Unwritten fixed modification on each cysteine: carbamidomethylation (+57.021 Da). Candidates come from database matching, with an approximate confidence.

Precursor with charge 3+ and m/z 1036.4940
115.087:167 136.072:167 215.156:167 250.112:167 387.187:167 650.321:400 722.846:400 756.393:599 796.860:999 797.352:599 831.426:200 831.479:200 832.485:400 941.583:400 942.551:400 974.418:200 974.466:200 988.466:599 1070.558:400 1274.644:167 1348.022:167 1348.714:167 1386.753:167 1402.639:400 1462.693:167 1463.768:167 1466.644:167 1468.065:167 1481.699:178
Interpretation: YRGHLENISNNYMIGATNAENGEANNLK [about even]
What each peak is:
115.087 167 ?
136.072 167 ?
215.156 167 ?
250.112 167 ?
387.187 167 ?
650.321 400 ?
722.846 400 b12-NH3(2+)
756.393 599 b6
796.860 999 b13(2+)
797.352 599 ?
831.426 200 ?
831.479 200 ?
832.485 400 ?
941.583 400 ?
942.551 400 ?
974.418 200 ?
974.466 200 ?
988.466 599 y9
1070.558 400 b9
1274.644 167 ?
1348.022 167 ?
1348.714 167 ?
1386.753 167 ?
1402.639 400 y14
1462.693 167 ?
1463.768 167 ?
1466.644 167 ?
1468.065 167 ?
1481.699 178 ?

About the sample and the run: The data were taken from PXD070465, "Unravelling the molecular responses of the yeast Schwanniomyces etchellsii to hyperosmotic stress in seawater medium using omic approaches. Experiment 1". Experimental condition: organism: Schwanniomyces etchellsii; strain: CECT 11406; material: yeast cells. The protein sample was treated with trypsin for digestion. Run on TripleTOF 6600+.